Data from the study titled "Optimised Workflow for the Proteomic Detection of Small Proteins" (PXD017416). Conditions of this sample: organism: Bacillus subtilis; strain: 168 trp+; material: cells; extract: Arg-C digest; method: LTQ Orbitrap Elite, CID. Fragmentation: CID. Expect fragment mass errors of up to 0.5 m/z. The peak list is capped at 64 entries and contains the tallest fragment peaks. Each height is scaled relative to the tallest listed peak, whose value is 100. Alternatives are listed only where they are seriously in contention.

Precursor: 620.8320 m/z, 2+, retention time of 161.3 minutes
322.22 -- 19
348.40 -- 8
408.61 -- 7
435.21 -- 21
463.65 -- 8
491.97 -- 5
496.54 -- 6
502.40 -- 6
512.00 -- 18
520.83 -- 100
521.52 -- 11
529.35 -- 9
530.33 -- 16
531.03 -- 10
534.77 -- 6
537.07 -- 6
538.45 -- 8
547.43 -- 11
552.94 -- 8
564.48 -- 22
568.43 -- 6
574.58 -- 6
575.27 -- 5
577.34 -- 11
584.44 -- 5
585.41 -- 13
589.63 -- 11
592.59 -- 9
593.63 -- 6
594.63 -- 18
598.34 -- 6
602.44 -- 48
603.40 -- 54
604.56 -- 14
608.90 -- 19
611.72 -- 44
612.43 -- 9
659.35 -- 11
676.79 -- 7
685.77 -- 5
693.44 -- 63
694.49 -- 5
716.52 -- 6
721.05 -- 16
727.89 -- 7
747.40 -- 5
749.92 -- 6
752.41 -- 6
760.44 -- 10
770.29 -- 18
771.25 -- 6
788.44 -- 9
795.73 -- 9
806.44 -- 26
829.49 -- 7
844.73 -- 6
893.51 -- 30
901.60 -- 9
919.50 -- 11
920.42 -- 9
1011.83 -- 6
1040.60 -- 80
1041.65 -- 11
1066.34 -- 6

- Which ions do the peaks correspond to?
  322.22 is y2 +FR | 564.48 is y4 +EL | 693.44 is y5 +E | 893.51 is y7 +SL | 1040.60 is y8 +F | 520.83 is y8²⁺ | 577.34 is y9²⁺ +I | 919.50 is b8 | 530.33 is b5-H2O | 659.35 is b6-H2O | 435.21 is b4 or y3 | 788.44 is b7-H2O or y6-H2O | 806.44 is y6 or b7 | 611.72 is parent-H2O²⁺ | 694.49 is y5 isotope | 1041.65 is y8 isotope

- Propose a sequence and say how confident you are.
  1) SIFSLEELFR, high, 99%

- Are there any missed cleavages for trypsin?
  Zero.